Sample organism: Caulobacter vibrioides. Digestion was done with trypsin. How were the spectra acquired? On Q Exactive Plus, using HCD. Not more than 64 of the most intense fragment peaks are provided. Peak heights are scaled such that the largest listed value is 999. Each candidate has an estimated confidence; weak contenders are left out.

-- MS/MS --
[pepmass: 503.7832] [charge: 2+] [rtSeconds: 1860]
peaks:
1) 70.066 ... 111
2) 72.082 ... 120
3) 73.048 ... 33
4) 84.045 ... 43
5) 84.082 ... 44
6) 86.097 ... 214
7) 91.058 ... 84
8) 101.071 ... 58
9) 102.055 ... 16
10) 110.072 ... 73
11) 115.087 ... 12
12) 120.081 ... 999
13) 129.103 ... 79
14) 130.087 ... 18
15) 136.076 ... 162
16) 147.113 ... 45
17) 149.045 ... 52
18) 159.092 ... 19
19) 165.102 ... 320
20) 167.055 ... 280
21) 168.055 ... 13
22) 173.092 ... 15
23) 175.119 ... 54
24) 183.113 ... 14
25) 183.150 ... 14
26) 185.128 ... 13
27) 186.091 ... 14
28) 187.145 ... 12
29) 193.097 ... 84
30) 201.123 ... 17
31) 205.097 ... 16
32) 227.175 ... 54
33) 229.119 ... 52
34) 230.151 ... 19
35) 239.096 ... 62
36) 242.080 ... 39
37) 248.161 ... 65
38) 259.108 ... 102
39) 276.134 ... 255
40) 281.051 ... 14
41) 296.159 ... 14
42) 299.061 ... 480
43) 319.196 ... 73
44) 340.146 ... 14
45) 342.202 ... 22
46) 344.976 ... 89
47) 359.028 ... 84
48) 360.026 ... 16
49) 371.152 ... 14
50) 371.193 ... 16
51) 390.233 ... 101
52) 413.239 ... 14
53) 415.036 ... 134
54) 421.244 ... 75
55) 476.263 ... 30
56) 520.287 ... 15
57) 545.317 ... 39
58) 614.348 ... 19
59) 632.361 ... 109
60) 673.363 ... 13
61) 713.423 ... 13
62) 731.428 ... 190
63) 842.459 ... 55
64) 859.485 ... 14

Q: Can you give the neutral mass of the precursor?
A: 1005.552 Da, calculated as (m/z − 1.00728) × 2.

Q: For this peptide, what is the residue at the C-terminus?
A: Lysine, i.e. K.

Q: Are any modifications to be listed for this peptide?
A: None to report.

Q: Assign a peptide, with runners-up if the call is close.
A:
  FQVEIAATK | almost certain, 99%

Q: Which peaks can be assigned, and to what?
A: 147.113 = y1, 248.161 = y2, 319.196 = y3, 390.233 = y4, 632.361 = y6, 731.428 = y7, 859.485 = y8, 276.134 = b2, 129.103 = y1-H2O, 130.087 = y1-NH3, 230.151 = y2-H2O, 614.348 = y6-H2O, 713.423 = y7-H2O, 842.459 = y8-NH3, 421.244 = y8-H2O²⁺, 259.108 = b2-NH3, 173.092 = int. AT, 185.128 = int. IA, 201.123 = int. VE-CO, 229.119 = int. VE, 342.202 = int. VEI, 413.239 = int. VEIA, 72.082 = immonium V, 84.045 = immonium E-H2O, 84.082 = immonium K-NH3, 86.097 = immonium L/I, 101.071 = immonium Q, 102.055 = immonium E, 120.081 = immonium F

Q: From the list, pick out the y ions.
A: y1, y2, y3, y4, y6, y7 and y8.

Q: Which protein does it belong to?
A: DUF192 domain-containing protein (CCNA_01452, A0A0H3C7Z0), residues 75 to 83.

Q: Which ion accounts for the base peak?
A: The ion immonium F accounts for m/z 120.081: the immonium ion of phenylalanine.